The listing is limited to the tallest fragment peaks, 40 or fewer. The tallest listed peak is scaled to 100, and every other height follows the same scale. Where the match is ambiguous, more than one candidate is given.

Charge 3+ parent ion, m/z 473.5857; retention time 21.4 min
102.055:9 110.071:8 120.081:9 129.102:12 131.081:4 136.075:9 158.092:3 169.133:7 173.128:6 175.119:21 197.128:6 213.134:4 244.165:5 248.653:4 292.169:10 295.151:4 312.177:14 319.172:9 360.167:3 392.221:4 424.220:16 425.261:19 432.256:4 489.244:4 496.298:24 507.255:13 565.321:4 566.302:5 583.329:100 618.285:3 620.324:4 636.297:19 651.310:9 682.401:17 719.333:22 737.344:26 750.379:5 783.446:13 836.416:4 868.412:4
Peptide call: KGSSFQ(deam)TVSALHR
Reliability: 99%
Precursor mass error: +2.7 ppm
Backbone bonds with an ion: 8 of 12
Precursor neutral mass: 1417.735 Da
Residues the ladder does not order: K1-F5
Fragment matches: imm(H) = 110.071; imm(F) = 120.081; y1-NH3 = 158.092; y1 = 175.119; y3++ = 213.134; y4++ = 248.653; y5++ = 292.169; y2-NH3 = 295.151; y2 = 312.177; b7-H2O++ = 360.167; y3 = 425.261; b5-H2O = 489.244; y4 = 496.298; b5 = 507.255; y5-H2O = 565.321; y5-NH3 = 566.302; y5 = 583.329; b6-H2O = 618.285; b6 = 636.297; y6 = 682.401; b7-H2O = 719.333; b7 = 737.344; y7 = 783.446; b8 = 836.416

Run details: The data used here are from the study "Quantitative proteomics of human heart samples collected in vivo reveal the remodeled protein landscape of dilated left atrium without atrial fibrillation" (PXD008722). This sample is of Homo sapiens origin. Conditions of this sample: material: right atrium biopsy; clinical group: mitral valve regurgitation; fraction: 1. Enzymatic digestion was performed using trypsin. Peptides were fragmented with HCD and the spectra were recorded on Q Exactive.